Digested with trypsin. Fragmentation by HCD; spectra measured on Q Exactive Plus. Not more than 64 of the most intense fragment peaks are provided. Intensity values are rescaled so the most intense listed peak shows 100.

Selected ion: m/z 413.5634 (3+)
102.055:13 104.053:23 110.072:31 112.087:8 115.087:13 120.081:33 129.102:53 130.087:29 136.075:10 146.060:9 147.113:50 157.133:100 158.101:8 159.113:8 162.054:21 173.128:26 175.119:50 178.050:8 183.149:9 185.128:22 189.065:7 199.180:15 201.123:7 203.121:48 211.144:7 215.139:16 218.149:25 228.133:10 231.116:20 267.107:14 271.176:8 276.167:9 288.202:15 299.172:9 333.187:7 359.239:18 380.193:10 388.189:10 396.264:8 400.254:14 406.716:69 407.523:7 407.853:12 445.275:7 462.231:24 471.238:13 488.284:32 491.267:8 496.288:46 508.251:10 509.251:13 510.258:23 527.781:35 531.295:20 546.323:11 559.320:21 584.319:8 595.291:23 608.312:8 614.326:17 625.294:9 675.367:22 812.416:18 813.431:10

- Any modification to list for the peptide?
  Modifications to report: none.

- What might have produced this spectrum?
  ALLEHETLNAK - firm, 99%

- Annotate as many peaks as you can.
  Imm-E = 102.055, Imm-H = 110.072, y1-H2O = 129.102, y1-NH3 = 130.087, y1 = 147.113, a2 = 157.133, b2 = 185.128, y2-NH3 = 201.123, y2 = 218.149, internal LNA = 299.172, internal LEH = 380.193, y7²⁺ = 406.716, y4 = 445.275, y8-H2O²⁺ = 462.231, y8²⁺ = 471.238, y9²⁺ = 527.781, y5 = 546.323, y10²⁺ = 584.319, y6 = 675.367, y7 = 812.416